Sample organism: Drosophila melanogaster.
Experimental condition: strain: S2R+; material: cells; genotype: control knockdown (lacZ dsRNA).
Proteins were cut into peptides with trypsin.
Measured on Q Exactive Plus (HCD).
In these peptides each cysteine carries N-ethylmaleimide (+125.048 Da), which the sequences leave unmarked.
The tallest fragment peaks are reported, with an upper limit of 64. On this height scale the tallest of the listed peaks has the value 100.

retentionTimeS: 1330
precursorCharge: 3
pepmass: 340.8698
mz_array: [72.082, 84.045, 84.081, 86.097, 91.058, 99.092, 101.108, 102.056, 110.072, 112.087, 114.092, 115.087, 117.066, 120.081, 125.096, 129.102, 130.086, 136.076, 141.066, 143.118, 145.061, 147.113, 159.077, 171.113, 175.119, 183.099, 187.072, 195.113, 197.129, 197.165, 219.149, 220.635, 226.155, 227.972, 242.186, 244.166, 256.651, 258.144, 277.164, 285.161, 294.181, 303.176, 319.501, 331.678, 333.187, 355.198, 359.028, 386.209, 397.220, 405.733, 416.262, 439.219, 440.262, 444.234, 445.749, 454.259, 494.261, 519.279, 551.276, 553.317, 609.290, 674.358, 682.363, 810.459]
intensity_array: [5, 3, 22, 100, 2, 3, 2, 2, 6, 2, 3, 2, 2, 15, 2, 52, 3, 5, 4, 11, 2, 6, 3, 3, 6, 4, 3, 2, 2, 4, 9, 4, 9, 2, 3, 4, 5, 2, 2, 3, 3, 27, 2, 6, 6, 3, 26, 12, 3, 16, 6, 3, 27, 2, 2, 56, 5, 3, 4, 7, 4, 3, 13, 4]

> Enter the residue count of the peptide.
The peptide has 8 residues.

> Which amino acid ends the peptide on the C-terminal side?
R (arginine).

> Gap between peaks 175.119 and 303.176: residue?
With a residue mass of 128.059, glutamine (Q) matches the gap of 128.057.

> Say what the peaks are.
84.045 -> imm. E-H2O, 84.081 -> imm. K-NH3, 86.097 -> imm. L/I, 101.108 -> imm. K, 102.056 -> imm. E, 110.072 -> imm. H, 112.087 -> imm. R-NH3, 175.119 -> y1, 226.155 -> int PK, 258.144 -> int KE, 277.164 -> y4++, 303.176 -> y2, 355.198 -> int PKE, 397.220 -> y6-NH3++, 405.733 -> y6++, 416.262 -> y3, 445.749 -> y7-NH3++, 454.259 -> y7++, 553.317 -> y4, 682.363 -> y5, 810.459 -> y6

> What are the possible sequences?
{"IPKEHIQR": "very strong, 99%"}